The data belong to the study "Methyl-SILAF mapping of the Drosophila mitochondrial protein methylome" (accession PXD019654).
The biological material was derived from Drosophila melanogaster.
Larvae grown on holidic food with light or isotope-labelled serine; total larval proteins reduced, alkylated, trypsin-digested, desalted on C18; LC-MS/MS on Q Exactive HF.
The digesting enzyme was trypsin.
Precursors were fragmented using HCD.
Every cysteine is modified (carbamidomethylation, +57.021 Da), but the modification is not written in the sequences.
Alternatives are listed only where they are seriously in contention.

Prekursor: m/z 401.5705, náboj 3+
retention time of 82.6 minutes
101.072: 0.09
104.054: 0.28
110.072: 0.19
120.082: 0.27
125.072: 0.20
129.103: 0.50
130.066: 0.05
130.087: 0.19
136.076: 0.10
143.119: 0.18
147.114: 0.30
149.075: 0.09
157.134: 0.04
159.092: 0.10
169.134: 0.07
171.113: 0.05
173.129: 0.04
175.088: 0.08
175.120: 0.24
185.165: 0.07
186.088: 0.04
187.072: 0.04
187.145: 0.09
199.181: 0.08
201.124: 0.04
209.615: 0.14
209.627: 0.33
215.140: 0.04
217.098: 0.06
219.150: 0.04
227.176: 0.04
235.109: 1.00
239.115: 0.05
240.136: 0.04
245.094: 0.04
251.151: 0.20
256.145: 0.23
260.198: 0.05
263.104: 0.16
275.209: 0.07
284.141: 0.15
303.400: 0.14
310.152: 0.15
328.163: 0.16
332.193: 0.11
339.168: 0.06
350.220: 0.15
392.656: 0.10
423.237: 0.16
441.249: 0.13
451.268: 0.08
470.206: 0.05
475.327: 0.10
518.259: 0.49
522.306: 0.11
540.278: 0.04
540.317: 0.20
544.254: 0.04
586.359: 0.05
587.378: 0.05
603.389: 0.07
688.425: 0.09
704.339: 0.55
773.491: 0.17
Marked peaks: 147.114: y1 +K, 275.209: y2 +K, 475.327: y4 +SL, 603.389: y5 +Q, 773.491: y7 +GL, 129.103: y1-H2O, 130.087: y1-NH3, 586.359: y5-NH3, 470.206: b5-NH3, 101.072: Q immonium, 104.054: M immonium
Peptide: MQGLGLQSLKK, probability 0.99
Calculated monoisotopic mass: 1201.6853 Da | Error: +3.6 ppm | Intensity explained: 20% | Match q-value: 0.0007 | Organism: Drosophila melanogaster | Measured neutral mass: 1201.690 Da | Stretches of unproven order: M1-L4, G5-L6, S8-L9